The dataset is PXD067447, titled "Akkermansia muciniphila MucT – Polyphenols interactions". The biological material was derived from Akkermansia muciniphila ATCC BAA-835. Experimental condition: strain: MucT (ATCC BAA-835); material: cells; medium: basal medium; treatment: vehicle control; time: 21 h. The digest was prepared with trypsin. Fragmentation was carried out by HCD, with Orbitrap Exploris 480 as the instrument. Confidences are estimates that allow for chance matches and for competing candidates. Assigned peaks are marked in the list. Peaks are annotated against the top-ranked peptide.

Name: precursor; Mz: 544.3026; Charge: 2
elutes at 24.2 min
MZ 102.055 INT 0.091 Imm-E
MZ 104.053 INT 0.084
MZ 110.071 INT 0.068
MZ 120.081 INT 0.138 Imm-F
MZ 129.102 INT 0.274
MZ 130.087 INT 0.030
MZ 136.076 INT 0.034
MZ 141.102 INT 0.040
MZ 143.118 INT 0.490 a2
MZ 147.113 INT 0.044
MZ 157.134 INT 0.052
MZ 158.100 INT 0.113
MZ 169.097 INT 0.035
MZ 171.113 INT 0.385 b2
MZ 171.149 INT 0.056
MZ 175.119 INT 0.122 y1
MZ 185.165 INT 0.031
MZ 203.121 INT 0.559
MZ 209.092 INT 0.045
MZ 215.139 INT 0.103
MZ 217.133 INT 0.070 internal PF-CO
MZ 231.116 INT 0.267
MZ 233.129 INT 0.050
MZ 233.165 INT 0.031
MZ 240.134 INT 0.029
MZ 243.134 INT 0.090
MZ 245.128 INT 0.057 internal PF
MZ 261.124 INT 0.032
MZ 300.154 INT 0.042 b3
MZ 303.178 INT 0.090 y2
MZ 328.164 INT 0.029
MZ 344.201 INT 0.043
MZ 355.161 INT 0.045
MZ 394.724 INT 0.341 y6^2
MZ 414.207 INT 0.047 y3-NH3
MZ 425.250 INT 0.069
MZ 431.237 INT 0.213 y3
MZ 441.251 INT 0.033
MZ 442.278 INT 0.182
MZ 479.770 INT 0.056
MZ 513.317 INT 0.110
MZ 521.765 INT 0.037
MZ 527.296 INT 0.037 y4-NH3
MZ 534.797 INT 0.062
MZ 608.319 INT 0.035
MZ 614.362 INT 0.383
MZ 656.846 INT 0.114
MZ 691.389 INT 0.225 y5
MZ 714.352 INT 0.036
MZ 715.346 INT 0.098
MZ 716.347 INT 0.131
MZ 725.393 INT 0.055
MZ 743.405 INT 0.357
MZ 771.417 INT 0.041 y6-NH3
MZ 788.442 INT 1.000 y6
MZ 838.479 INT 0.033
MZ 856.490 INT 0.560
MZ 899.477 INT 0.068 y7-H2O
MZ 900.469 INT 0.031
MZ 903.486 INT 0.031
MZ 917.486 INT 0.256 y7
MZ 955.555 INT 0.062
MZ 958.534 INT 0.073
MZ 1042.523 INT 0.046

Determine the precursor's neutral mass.
1086.591 Da, the result of (m/z minus 1.00728) times 2.

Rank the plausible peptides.
1) AVEPFLQQR [0.90]

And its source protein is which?
DNA polymerase III delta' subunit (Amuc_0612, B2UPH2), residues 81 to 89.

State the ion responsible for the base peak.
At m/z 788.442: y6, corresponding to the last 6 residues (PFLQQR), charge 1+.